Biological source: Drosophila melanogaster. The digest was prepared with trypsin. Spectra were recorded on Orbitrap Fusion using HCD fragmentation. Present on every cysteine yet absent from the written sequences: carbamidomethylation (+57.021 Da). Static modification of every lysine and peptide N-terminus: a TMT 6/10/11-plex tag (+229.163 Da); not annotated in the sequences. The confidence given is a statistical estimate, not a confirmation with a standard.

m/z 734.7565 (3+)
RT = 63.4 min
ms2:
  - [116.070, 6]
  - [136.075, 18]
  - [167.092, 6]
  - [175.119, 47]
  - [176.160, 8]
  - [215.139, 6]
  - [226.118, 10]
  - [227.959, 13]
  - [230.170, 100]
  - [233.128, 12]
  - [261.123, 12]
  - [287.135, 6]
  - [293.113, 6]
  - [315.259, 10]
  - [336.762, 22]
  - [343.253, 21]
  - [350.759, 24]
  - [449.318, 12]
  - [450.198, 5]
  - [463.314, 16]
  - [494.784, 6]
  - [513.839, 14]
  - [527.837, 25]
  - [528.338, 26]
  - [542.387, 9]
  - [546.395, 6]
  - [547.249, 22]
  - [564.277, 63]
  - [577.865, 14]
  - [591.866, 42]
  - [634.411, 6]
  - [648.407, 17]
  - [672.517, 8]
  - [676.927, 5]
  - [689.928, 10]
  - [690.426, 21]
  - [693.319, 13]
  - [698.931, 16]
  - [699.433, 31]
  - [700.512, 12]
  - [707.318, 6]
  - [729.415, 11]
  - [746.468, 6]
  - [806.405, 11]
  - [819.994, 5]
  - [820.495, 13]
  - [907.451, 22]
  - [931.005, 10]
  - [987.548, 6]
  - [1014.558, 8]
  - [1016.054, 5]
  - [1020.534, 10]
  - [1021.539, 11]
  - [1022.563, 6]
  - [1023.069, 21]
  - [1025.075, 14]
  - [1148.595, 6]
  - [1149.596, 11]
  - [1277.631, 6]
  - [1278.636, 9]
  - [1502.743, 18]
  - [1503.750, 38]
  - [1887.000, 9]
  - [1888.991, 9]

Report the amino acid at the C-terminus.
R, that is, arginine.

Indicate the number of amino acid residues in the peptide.
A total of 14 residues.

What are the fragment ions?
intact tag (230.170), y4 (564.277), y1 (175.119), b6^2+ (591.866), b5^2+ 13C (528.338), b5^2+ (527.837), b2^2+ (350.759), y7 (907.451), y4-NH3 (547.249), b1 (343.253), imm(Y) (136.075), y12 (1502.743), b7^2+ (648.407), b8^2+ (698.931), b4^2+ (463.314), y5 (693.319), int. PY-CO (233.128), b2 (700.512), int. PY (261.123), y6 (806.405), y8 13C (1021.539), b8-H2O^2+ (689.928), a1 (315.259), int. PQ (226.118), y8 (1020.534), y10 13C (1278.636), a2 (672.517), y9 (1148.595), y10 (1277.631), b9-H2O^2+ (746.468), int. LT (215.139), y2-NH3 (287.135), int. YE (293.113), b10^2+ (819.994), y3-NH3 (450.198)

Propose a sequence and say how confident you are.
LKPQEQLTLEPYER
Assignment confidence: very high

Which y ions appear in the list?
y1, y4, y5, y6, y7, y8, y9, y10 and y12.

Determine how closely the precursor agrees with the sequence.
The theoretical value, m/z 734.7560, yields a relative error of +0.7 ppm.